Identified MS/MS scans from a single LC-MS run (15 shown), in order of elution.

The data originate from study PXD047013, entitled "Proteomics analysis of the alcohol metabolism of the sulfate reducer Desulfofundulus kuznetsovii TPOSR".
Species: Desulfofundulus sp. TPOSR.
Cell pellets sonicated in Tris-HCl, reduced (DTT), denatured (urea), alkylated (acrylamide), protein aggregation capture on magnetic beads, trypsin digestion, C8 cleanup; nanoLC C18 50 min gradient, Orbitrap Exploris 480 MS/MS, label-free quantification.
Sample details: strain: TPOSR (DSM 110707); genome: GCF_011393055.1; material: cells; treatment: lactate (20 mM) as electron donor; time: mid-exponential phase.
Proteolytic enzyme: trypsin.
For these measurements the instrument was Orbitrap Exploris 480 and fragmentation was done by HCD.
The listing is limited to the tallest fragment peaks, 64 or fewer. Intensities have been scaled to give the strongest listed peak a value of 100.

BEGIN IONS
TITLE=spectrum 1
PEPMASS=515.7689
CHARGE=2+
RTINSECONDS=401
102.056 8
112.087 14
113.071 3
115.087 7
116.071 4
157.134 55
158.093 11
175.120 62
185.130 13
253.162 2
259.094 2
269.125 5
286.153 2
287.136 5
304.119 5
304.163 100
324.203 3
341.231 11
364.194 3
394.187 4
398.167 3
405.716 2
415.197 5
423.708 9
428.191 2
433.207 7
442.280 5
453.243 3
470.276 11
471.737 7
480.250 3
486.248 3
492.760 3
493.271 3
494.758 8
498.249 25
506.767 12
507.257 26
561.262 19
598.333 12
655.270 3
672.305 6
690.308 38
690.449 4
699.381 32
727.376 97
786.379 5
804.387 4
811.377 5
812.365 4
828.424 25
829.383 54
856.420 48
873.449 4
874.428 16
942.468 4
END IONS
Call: AIREQEER (confident, 99%)
Mods: none
Theoretical neutral mass: 1029.5203 Da
Protein: Phosphoglucosamine mutase (glmM, A0A1M6E4G1)
Interpreted peaks: 175.120 [y1 +R]; 304.163 [y2 +E]; 433.207 [y3 +E]; 561.262 [y4 +Q]; 690.308 [y5 +E]; 423.708 [y6(2+) +R]; 480.250 [y7(2+) +I]; 185.130 [b2 +AI]; 341.231 [b3 +R]; 470.276 [b4 +E]; 598.333 [b5 +Q]; 727.376 [b6 +E]; 364.194 [b6(2+)]; 856.420 [b7 +E]; 158.093 [y1-NH3]; 286.153 [y2-H2O]; 287.136 [y2-NH3]; 415.197 [y3-H2O]; 829.383 [y6-NH3]; 942.468 [y7-NH3]; 471.737 [y7-NH3(2+)]; 324.203 [b3-NH3]; 453.243 [b4-NH3]; 157.134 [a2]; 442.280 [a4]; 699.381 [a6]; 828.424 [a7]; 506.767 [precursor-H2O(2+)]; 507.257 [precursor-NH3(2+)]; 259.094 [int(EE)]; 102.056 [imm. E]; 112.087 [imm. R-NH3]

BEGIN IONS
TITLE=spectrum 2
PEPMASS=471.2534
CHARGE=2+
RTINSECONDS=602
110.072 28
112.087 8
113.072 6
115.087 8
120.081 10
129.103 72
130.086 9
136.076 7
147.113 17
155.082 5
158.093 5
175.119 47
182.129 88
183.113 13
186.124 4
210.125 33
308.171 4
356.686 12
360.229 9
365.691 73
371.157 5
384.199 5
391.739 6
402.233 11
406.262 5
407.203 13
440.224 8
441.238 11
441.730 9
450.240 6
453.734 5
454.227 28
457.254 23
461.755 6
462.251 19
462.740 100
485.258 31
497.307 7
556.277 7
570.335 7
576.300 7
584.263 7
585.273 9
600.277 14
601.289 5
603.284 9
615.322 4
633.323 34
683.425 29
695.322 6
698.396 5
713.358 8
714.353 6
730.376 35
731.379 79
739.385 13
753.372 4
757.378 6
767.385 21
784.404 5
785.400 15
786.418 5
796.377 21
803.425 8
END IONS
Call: KGRDYFR (confident, 98%)
Mods: none
Theoretical neutral mass: 940.4879 Da
Interpreted peaks: 175.119 [y1 +R]; 485.258 [y3 +YF]; 600.277 [y4 +D]; 407.203 [y6(2+) +GR]; 186.124 [b2 +KG]; 457.254 [b4 +RD]; 767.385 [b6 +YF]; 384.199 [b6(2+)]; 158.093 [y1-NH3]; 796.377 [y6-NH3]; 440.224 [b4-NH3]; 603.284 [b5-NH3]; 739.385 [a6]; 462.251 [precursor-H2O(2+)]; 462.740 [precursor-NH3(2+)]; 112.087 [imm. R-NH3]; 120.081 [imm. F]; 136.076 [imm. Y]

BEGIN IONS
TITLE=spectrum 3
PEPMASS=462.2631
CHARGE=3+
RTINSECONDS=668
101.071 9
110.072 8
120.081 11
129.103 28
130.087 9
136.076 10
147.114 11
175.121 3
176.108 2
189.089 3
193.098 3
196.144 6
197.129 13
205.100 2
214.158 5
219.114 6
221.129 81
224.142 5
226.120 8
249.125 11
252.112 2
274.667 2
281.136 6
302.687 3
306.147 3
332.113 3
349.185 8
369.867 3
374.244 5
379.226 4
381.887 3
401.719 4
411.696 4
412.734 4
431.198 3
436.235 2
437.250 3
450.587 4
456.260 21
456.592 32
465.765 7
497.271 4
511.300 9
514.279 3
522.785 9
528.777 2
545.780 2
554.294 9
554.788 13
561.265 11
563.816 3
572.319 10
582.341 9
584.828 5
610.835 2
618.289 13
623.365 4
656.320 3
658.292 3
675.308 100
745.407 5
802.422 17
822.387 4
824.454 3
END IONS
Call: QLVNKGYAHNIK (confident, 99%)
Mods: none
Theoretical neutral mass: 1383.7623 Da
Protein: DNA-directed RNA polymerase subunit beta' (rpoC, A0A1M6LZ86)
Interpreted peaks: 147.114 [y1 +K]; 374.244 [y3 +NI]; 511.300 [y4 +H]; 582.341 [y5 +A]; 745.407 [y6 +Y]; 802.422 [y7 +G]; 401.719 [y7(2+)]; 465.765 [y8(2+) +K]; 522.785 [y9(2+) +N]; 572.319 [y10(2+) +V]; 129.103 [y1-H2O]; 130.087 [y1-NH3]; 514.279 [y9-NH3(2+)]; 563.816 [y10-NH3(2+)]; 224.142 [b2-H2O]; 437.250 [b4-H2O]; 623.365 [b6-NH3]; 497.271 [b9-H2O(2+)]; 554.294 [b10-H2O(2+)]; 554.788 [b10-NH3(2+)]; 610.835 [b11-H2O(2+)]; 101.071 [a1]; 214.158 [a2]; 456.260 [precursor-H2O(3+)]; 456.592 [precursor-NH3(3+)]; 436.235 [int(AHNI)]; 110.072 [imm. H]; 136.076 [imm. Y]
Apparently also in the isolation window: TFGGPDSSR [z=2] - 175.121 [y1]; 249.125 [b2]; 306.147 [b3]; 349.185 [y3]; 561.265 [y5]; 618.289 [y6]; 675.308 [y7]

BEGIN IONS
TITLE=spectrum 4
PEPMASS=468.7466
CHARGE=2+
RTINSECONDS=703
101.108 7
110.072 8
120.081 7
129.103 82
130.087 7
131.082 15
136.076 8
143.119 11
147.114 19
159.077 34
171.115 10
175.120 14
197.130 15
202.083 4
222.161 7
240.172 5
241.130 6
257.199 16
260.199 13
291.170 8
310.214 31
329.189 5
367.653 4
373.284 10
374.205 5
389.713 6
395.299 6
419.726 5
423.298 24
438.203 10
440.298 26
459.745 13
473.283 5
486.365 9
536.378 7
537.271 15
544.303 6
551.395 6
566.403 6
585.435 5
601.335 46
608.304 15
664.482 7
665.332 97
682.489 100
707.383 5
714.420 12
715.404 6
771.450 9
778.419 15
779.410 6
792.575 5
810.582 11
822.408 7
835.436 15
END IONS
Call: TGLGAVM[Oxidation]GSK (confident, 99%)
Mods: oxidation on M7
Theoretical neutral mass: 935.4746 Da
Interpreted peaks: 147.114 [y1 +K]; 291.170 [y3 +GS]; 438.203 [y4 +M[Oxidation]]; 537.271 [y5 +V]; 608.304 [y6 +A]; 665.332 [y7 +G]; 778.419 [y8 +L]; 389.713 [y8(2+)]; 835.436 [y9 +G]; 159.077 [b2 +TG]; 129.103 [y1-H2O]; 130.087 [y1-NH3]; 374.205 [y4-CH4SO]; 601.335 [y7-CH4SO]; 714.420 [y8-CH4SO]; 131.082 [a2]; 459.745 [precursor-H2O(2+)]; 101.108 [imm. K]

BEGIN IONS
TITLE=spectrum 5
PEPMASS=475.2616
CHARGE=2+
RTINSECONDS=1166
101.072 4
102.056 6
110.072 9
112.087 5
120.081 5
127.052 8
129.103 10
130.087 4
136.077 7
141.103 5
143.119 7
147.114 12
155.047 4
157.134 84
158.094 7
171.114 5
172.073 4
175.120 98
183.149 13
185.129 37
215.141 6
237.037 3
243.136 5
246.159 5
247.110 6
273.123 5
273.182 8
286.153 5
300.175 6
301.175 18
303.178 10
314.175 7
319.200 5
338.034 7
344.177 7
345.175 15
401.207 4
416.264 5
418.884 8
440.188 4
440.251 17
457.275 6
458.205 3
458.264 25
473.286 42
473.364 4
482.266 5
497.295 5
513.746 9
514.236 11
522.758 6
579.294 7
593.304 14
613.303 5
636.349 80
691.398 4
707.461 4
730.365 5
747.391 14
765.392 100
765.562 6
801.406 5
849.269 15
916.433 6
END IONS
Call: ALEYGLQR (confident, 99%)
Mods: none
Theoretical neutral mass: 948.5029 Da
Protein: Fic family protein (SAMN02745219_02034, A0A1M6HL72)
Interpreted peaks: 175.120 [y1 +R]; 303.178 [y2 +Q]; 416.264 [y3 +L]; 473.286 [y4 +G]; 636.349 [y5 +Y]; 765.392 [y6 +E]; 185.129 [b2 +AL]; 314.175 [b3 +E]; 158.094 [y1-NH3]; 286.153 [y2-NH3]; 157.134 [a2]; 143.119 [int(GL-CO)]; 171.114 [int(GL)]; 215.141 [int(LE-CO)]; 243.136 [int(LE)]; 101.072 [imm. Q]; 102.056 [imm. E]; 112.087 [imm. R-NH3]; 136.077 [imm. Y]

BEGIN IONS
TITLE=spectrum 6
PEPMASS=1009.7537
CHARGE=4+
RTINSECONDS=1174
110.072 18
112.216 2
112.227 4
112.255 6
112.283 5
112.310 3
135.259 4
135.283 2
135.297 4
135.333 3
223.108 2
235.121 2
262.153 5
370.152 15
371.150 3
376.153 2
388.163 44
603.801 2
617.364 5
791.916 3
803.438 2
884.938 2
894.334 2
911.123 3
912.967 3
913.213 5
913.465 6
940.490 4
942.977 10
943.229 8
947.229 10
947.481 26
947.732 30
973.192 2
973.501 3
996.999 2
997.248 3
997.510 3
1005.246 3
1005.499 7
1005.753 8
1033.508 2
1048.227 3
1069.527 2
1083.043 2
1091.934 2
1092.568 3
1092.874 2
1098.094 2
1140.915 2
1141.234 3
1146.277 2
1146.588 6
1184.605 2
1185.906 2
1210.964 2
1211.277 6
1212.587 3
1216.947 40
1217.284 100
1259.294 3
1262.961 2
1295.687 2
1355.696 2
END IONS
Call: SYHPDYMPEATRPVKVGPNKGEKFTHEHADLLESR (probable, 90%)
Mods: none
Theoretical neutral mass: 4034.9697 Da
Protein: Succinate dehydrogenase / fumarate reductase flavoprotein subunit (SAMN02745219_03089, A0A1M6L904)
Interpreted peaks: 262.153 [y2 +SR]; 617.364 [y5 +LLE]; 803.438 [y7 +AD]; 940.490 [y8 +H]; 1069.527 [y9 +E]; 603.801 [y10(2+) +H]; 791.916 [y13(2+) +KFT]; 884.938 [y15(2+) +GE]; 1083.043 [y19(2+)]; 1048.227 [y28(3+)]; 1184.605 [y31(3+) +DYM]; 1216.947 [y32(3+) +P]; 912.967 [y32(4+)]; 947.229 [y33(4+) +H]; 388.163 [b3 +SYH]; 894.334 [b7]; 996.999 [y17-H2O(2+)]; 370.152 [b3-H2O]; 223.108 [a2]; 1005.246 [precursor-H2O(4+)]; 1005.499 [precursor-NH3(4+)]; 376.153 [int(PDY)]; 110.072 [imm. H]; 913.213 [y32(4+) iso1]; 913.465 [y32(4+) iso2]; 947.481 [y33(4+) iso1]; 947.732 [y33(4+) iso2]; 1005.753 [precursor-NH3(4+) iso1]; 1217.284 [y32(3+) iso1]

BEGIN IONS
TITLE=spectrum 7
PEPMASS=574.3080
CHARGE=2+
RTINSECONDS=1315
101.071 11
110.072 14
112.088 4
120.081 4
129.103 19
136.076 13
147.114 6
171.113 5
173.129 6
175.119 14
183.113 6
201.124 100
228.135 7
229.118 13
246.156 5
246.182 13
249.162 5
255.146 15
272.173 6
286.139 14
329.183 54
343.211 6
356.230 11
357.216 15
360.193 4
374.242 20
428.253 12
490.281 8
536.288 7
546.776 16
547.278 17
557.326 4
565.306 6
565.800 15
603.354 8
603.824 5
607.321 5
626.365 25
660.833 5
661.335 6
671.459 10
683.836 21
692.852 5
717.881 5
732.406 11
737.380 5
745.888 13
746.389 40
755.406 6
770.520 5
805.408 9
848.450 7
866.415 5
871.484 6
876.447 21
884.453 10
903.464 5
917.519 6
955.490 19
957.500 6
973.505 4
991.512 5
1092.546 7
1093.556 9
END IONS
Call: AGMRELFAPR (confident, 99%)
Mods: none
Theoretical neutral mass: 1146.5968 Da
Protein: Ferredoxin (SAMN02745219_02238, A0A1M6I7X9)
Interpreted peaks: 175.119 [y1 +R]; 272.173 [y2 +P]; 343.211 [y3 +A]; 490.281 [y4 +F]; 603.354 [y5 +L]; 732.406 [y6 +E]; 805.408 [b7]; 876.447 [b8 +A]; 973.505 [b9 +P]; 255.146 [y2-NH3]; 871.484 [y7-NH3]; 955.490 [b9-H2O]; 101.071 [a2]; 848.450 [a8]; 565.306 [precursor-H2O(2+)]; 565.800 [precursor-NH3(2+)]; 112.088 [imm. R-NH3]; 120.081 [imm. F]

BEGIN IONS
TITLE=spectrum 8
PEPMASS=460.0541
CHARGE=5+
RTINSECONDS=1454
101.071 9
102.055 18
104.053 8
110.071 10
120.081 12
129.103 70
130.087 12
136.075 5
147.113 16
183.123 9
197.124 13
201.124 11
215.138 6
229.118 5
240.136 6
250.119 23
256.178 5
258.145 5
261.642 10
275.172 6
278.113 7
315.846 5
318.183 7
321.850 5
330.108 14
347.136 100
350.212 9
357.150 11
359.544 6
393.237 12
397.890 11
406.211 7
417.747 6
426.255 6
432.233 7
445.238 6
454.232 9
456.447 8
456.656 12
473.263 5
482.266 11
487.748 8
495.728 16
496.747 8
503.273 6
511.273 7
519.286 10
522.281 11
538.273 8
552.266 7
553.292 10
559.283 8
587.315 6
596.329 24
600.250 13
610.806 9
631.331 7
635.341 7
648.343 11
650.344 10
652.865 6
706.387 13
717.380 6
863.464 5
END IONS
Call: RVHELAKELDIESKELMQK (confident, 99%)
Mods: none
Theoretical neutral mass: 2295.2257 Da
Protein: Translation initiation factor IF-2 (infB, A0A1M6B4N7)
Interpreted peaks: 147.113 [y1 +K]; 275.172 [y2 +Q]; 406.211 [y3 +M]; 519.286 [y4 +L]; 648.343 [y5 +E]; 863.464 [y7 +SK]; 432.233 [y7(2+)]; 553.292 [y9(2+) +IE]; 610.806 [y10(2+) +D]; 445.238 [y11(3+) +L]; 635.341 [y16(3+)]; 256.178 [b2 +RV]; 393.237 [b3 +H]; 197.124 [b3(2+)]; 522.281 [b4 +E]; 261.642 [b4(2+)]; 318.183 [b5(2+) +L]; 706.387 [b6 +A]; 417.747 [b7(2+) +K]; 482.266 [b8(2+) +E]; 321.850 [b8(3+)]; 359.544 [b9(3+) +L]; 596.329 [b10(2+) +D]; 397.890 [b10(3+)]; 652.865 [b11(2+) +I]; 717.380 [b12(2+) +E]; 129.103 [y1-H2O]; 130.087 [y1-NH3]; 258.145 [y2-NH3]; 487.748 [y8-H2O(2+)]; 120.081 [b2-NH3(2+)]; 473.263 [b8-H2O(2+)]; 587.315 [b10-H2O(2+)]; 456.447 [precursor-H2O(5+)]; 201.124 [int(LD-CO)]; 229.118 [int(LD)]; 101.071 [imm. Q]; 102.055 [imm. E]; 104.053 [imm. M]; 110.071 [imm. H]

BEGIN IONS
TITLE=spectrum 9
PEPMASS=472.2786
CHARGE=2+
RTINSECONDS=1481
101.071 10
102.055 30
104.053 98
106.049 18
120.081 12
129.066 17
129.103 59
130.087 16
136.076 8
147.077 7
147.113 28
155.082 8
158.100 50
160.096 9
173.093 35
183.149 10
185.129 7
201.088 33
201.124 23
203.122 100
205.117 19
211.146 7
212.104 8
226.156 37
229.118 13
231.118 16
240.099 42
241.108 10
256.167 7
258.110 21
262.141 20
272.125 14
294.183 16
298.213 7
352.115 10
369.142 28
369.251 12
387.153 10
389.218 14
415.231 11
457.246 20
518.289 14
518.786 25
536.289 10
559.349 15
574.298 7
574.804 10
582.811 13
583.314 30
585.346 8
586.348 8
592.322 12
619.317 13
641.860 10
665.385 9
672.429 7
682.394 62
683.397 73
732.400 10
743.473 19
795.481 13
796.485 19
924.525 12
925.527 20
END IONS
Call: AEALALIKD (probable, 90%)
Mods: none
Theoretical neutral mass: 942.5386 Da
Protein: GTP cyclohydrolase 1 (folE, A0A1M6DG92)
Interpreted peaks: 262.141 [y2 +KD]; 559.349 [y5 +ALI]; 672.429 [y6 +L]; 743.473 [y7 +A]; 201.088 [b2 +AE]; 272.125 [b3 +A]; 173.093 [a2]; 102.055 [imm. E]
Apparently also in the isolation window: MVEQELPKYFK [z=3] - 147.113 [y1]; 231.118 [b2]; 294.183 [y2]; 457.246 [y3]; 585.346 [y4]; 682.394 [y5]; 795.481 [y6]; 924.525 [y7]

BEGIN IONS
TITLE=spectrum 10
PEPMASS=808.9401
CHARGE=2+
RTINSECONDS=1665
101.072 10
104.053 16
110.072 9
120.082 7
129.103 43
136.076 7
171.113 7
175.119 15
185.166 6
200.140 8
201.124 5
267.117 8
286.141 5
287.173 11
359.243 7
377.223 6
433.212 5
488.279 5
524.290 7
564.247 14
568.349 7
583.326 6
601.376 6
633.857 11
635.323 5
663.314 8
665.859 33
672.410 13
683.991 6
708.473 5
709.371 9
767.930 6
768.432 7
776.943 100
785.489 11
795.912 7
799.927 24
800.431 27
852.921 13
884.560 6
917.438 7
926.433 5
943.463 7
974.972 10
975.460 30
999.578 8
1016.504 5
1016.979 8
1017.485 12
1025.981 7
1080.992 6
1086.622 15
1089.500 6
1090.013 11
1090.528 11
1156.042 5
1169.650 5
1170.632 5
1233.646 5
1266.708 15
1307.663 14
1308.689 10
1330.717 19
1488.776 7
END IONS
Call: KASPM[Oxidation]SDVLALEAIR (confident, 99%)
Mods: oxidation on M5
Theoretical neutral mass: 1615.8603 Da
Protein: Iron-containing alcohol dehydrogenase (GFC01_00340, A0A6N7IL94)
Interpreted peaks: 175.119 [y1 +R]; 359.243 [y3 +AI]; 488.279 [y4 +E]; 601.376 [y5 +L]; 672.410 [y6 +A]; 785.489 [y7 +L]; 884.560 [y8 +V]; 999.578 [y9 +D]; 1086.622 [y10 +S]; 1233.646 [y11 +M[Oxidation]]; 1330.717 [y12 +P]; 665.859 [y12(2+)]; 709.371 [y13(2+) +S]; 1488.776 [y14 +A]; 200.140 [b2 +KA]; 287.173 [b3 +S]; 1016.504 [b10]; 1266.708 [y12-CH4SO]; 633.857 [y12-CH4SO(2+)]; 776.943 [precursor-CH4SO(2+)]; 799.927 [precursor-H2O(2+)]; 800.431 [precursor-NH3(2+)]; 104.053 [imm. M]

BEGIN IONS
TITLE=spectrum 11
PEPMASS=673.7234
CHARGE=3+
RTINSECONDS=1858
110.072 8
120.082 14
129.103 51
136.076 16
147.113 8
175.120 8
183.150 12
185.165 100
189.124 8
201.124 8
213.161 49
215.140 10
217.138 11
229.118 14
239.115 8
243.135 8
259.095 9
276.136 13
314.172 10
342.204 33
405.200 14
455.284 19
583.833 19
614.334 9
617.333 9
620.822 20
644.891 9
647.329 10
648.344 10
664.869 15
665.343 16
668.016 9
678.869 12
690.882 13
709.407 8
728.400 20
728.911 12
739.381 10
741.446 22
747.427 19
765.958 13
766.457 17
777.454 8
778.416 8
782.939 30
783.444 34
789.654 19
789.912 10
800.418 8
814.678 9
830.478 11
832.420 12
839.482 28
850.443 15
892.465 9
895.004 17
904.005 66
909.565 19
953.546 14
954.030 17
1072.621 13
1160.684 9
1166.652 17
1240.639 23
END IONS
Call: IVELALVDHRIILEKEE (confident, 99%)
Mods: none
Theoretical neutral mass: 2018.1412 Da
Protein: Predicted RNA-binding protein (SAMN02745219_00572, A0A1M6C2Q7)
Interpreted peaks: 405.200 [y3 +KEE]; 647.329 [y5 +LE]; 1166.652 [y9]; 583.833 [y9(2+)]; 690.882 [y11(2+) +VD]; 747.427 [y12(2+) +L]; 782.939 [y13(2+) +A]; 839.482 [y14(2+) +L]; 904.005 [y15(2+) +E]; 953.546 [y16(2+) +V]; 213.161 [b2 +IV]; 342.204 [b3 +E]; 455.284 [b4 +L]; 259.095 [y2-H2O]; 830.478 [y14-H2O(2+)]; 895.004 [y15-H2O(2+)]; 185.165 [a2]; 201.124 [int(VE-CO)]; 215.140 [int(EL-CO)]; 229.118 [int(VE)]; 243.135 [int(EL)]; 314.172 [int(ELA)]; 110.072 [imm. H]; 783.444 [y13(2+) iso1]

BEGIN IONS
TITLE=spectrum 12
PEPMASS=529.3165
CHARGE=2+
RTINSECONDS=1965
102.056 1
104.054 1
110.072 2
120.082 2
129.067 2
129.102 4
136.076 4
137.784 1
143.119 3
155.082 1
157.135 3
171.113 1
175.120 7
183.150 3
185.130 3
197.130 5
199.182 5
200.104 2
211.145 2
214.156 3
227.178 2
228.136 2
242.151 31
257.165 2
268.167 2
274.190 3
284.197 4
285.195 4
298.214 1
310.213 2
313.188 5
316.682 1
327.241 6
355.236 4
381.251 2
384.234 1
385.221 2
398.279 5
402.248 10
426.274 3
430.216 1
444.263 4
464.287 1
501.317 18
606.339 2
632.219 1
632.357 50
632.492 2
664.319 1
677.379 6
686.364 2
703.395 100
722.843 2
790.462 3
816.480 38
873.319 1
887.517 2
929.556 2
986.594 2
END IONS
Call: AGLLAMVQVR (confident, 99%)
Mods: none
Theoretical neutral mass: 1056.6114 Da
Protein: Uncharacterized protein (SAMN02745219_02174, A0A1M6I145)
Interpreted peaks: 175.120 [y1 +R]; 274.190 [y2 +V]; 402.248 [y3 +Q]; 501.317 [y4 +V]; 632.357 [y5 +M]; 316.682 [y5(2+)]; 703.395 [y6 +A]; 816.480 [y7 +L]; 929.556 [y8 +L]; 986.594 [y9 +G]; 129.067 [b2 +AG]; 242.151 [b3 +L]; 355.236 [b4 +L]; 426.274 [b5 +A]; 257.165 [y2-NH3]; 384.234 [y3-H2O]; 385.221 [y3-NH3]; 686.364 [y6-NH3]; 214.156 [a3]; 327.241 [a4]; 398.279 [a5]; 143.119 [int(GL-CO)]; 157.135 [int(LA-CO)]; 171.113 [int(GL)]; 185.130 [int(LA)]; 199.182 [int(LL-CO)]; 227.178 [int(LL)]; 228.136 [int(VQ)]; 284.197 [int(GLL)]; 298.214 [int(LLA)]; 430.216 [int(AMVQ)]; 104.054 [imm. M]

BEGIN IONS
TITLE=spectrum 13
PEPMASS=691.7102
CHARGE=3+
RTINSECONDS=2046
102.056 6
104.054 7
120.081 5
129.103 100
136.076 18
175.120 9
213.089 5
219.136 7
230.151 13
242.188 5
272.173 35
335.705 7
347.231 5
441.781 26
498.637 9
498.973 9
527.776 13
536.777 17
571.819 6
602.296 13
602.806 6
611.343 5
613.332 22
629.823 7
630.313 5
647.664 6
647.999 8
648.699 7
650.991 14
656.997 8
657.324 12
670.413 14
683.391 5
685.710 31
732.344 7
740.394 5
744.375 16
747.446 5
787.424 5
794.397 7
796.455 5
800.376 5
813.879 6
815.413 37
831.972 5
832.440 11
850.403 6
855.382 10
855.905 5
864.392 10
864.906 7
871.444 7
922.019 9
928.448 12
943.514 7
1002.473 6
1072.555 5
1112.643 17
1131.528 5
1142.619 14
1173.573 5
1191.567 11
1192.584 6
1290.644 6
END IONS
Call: ETYADLLRNDVIPERLR (probable, 90%)
Mods: none
Theoretical neutral mass: 2072.1015 Da
Interpreted peaks: 175.120 [y1 +R]; 670.413 [y5]; 335.705 [y5(2+)]; 441.781 [y7(2+) +VI]; 747.446 [y12(2+)]; 922.019 [y15(2+) +YAD]; 648.699 [y16(3+) +T]; 1191.567 [b10]; 1290.644 [b11 +V]; 815.413 [b14(2+) +IPE]; 796.455 [y13-NH3(2+)]; 831.972 [y14-NH3(2+)]; 213.089 [b2-H2O]; 1173.573 [b10-H2O]; 102.056 [a1]; 685.710 [precursor-H2O(3+)]; 136.076 [imm. Y]

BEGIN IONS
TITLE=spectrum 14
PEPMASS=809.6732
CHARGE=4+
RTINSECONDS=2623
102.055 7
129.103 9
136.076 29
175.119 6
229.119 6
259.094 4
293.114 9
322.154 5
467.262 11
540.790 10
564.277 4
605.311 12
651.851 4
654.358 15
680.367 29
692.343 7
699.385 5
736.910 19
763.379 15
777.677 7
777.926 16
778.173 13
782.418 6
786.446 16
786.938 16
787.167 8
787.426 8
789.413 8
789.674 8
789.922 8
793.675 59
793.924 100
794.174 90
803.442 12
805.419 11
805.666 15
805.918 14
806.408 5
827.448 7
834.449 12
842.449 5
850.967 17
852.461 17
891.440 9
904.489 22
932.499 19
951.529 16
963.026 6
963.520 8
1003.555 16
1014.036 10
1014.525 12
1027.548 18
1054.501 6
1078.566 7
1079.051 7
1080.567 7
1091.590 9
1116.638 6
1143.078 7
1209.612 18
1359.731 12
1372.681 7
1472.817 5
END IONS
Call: M[Oxidation]NLRPEEISSIIRQQIEKYQAQIEM[Oxidation]R (probable, 90%)
Mods: oxidation on M1 and oxidation on M25
Theoretical neutral mass: 3234.6489 Da
Protein: ATP synthase subunit alpha (atpA, A0A6N7IV09)
Interpreted peaks: 175.119 [y1 +R]; 322.154 [y2 +M[Oxidation]]; 564.277 [y4 +IE]; 692.343 [y5 +Q]; 763.379 [y6 +A]; 891.440 [y7 +Q]; 1054.501 [y8 +Y]; 842.449 [b14(2+)]; 963.026 [b16(2+) +QI]; 1027.548 [b17(2+) +E]; 1091.590 [b18(2+) +K]; 782.418 [b19(3+) +Y]; 699.385 [y6-CH4SO]; 793.675 [precursor-CH4SO(4+)]; 805.419 [precursor-NH3(4+)]; 102.055 [imm. E]; 136.076 [imm. Y]; 793.924 [precursor-CH4SO(4+) iso1]; 794.174 [precursor-CH4SO(4+) iso2]; 805.666 [precursor-NH3(4+) iso1]; 805.918 [precursor-NH3(4+) iso2]; 963.520 [b16(2+) iso1]

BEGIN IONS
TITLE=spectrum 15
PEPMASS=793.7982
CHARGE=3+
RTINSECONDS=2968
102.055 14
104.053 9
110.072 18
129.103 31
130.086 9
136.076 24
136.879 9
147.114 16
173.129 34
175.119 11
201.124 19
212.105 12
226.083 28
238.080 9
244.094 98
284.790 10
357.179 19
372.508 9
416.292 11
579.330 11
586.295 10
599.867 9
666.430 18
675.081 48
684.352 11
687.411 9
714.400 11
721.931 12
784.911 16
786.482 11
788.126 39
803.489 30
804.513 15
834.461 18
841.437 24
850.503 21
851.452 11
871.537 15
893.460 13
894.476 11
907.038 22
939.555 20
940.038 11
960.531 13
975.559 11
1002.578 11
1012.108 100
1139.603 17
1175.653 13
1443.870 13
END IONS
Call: ENLPLLEKGIENLIHHIGIVK (probable, 90%)
Mods: none
Theoretical neutral mass: 2378.3686 Da
Protein: Formate--tetrahydrofolate ligase (fhs, A0A1M6DXT7)
Interpreted peaks: 147.114 [y1 +K]; 416.292 [y4 +GIV]; 666.430 [y6 +HI]; 803.489 [y7 +H]; 721.931 [y13(2+)]; 850.503 [y15(2+) +EK]; 907.038 [y16(2+) +L]; 1012.108 [y18(2+) +PL]; 675.081 [y18(3+)]; 244.094 [b2 +EN]; 357.179 [b3 +L]; 129.103 [y1-H2O]; 130.086 [y1-NH3]; 226.083 [b2-H2O]; 102.055 [a1]; 788.126 [precursor-NH3(3+)]; 110.072 [imm. H]